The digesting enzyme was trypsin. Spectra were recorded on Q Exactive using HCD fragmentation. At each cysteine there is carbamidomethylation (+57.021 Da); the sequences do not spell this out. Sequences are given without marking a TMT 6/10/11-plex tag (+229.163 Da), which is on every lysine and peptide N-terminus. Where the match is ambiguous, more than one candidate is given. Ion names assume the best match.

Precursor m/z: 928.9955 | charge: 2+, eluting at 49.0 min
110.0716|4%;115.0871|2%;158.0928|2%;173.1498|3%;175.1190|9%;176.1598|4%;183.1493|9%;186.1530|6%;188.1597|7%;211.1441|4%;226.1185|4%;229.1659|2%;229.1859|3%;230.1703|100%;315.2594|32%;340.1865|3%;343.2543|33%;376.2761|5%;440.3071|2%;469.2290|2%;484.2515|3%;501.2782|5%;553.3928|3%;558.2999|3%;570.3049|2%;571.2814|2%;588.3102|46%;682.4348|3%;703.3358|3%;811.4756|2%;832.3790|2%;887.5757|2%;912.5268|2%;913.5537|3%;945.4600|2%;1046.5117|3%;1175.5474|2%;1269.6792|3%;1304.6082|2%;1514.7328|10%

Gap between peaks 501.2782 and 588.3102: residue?
The gap comes to 87.0320. The residue that fits is serine (S), residue mass 87.0320.

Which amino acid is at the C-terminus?
R, that is, arginine.

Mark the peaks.
175.1190  y1
501.2782  y4
588.3102  y5
703.3358  y6
832.3790  y7
945.4600  y8
1046.5117  y9
1175.5474  y10
1304.6082  y11
1514.7328  y13
343.2543  b1
440.3071  b2
553.3928  b3
682.4348  b4
811.4756  b5
912.5268  b6
1269.6792  b9
158.0928  y1-NH3
484.2515  y4-NH3
570.3049  y5-H2O
571.2814  y5-NH3
315.2594  a1
183.1493  internal PI-CO
211.1441  internal PI
226.1185  internal PQ
340.1865  internal PIE
469.2290  internal PIEE
230.1703  whole tag

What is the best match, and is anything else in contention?
1. LPIEETLEDSPQTR [99%]

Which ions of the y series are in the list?
y1, y4, y5, y6, y7, y8, y9, y10, y11 and y13.

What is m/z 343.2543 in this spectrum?
Assignment for m/z 343.2543: b1, i.e. the first residue (L), charge 1+.

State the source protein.
DCC-interacting protein 13-alpha (Appl1, Q8K3H0), residues 7 to 20; number of other genes with the same peptide: 1.

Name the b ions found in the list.
b1, b2, b3, b4, b5, b6 and b9.